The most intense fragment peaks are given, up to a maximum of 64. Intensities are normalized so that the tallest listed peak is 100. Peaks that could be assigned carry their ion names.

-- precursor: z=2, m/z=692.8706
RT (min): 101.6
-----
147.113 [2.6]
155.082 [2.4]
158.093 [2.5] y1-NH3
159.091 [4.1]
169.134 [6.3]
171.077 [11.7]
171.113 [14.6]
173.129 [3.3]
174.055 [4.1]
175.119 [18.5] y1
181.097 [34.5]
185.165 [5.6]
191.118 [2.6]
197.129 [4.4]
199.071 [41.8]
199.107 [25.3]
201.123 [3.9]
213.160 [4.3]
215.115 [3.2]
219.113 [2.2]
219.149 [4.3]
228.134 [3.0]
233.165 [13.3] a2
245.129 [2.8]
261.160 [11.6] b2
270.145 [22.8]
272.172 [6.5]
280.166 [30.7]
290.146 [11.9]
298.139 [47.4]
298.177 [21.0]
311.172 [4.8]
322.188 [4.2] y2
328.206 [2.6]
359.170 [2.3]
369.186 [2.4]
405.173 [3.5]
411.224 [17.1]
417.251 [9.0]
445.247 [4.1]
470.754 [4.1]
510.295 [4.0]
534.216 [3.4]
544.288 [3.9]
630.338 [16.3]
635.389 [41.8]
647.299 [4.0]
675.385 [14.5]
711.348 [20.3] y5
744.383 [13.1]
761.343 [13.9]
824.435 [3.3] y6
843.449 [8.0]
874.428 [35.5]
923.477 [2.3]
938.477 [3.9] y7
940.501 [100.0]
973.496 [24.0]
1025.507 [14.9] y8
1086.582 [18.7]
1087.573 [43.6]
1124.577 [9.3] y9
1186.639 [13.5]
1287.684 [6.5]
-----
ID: LFVSNIPYEFR
Posterior probability: 90%
Other possibilities: none close
Calculated mass: 1383.7187 Da
Matched intensity: 12%
Bond coverage: 7 of 10
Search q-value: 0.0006
Measured neutral mass: 1383.727 Da
Another precursor seems to contribute: PTVFPVNPFNPR [z=2] - 199.107: b2 | 272.172: y2 | 298.177: b3 | 445.247: b4 | 630.338: y5 | 744.383: y6 | 843.449: y7 | 940.501: y8 | 1087.573: y9 | 1186.639: y10 | 1287.684: y11

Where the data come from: The sample was obtained from Bombyx mori. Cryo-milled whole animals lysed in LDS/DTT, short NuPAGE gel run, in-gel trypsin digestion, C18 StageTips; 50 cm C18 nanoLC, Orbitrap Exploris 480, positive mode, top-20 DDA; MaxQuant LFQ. Sample conditions: material: whole animal; time: egg, freshly laid (white); stage: egg. The sample was digested using trypsin. MS2 spectra: HCD, acquired on Orbitrap Exploris 480.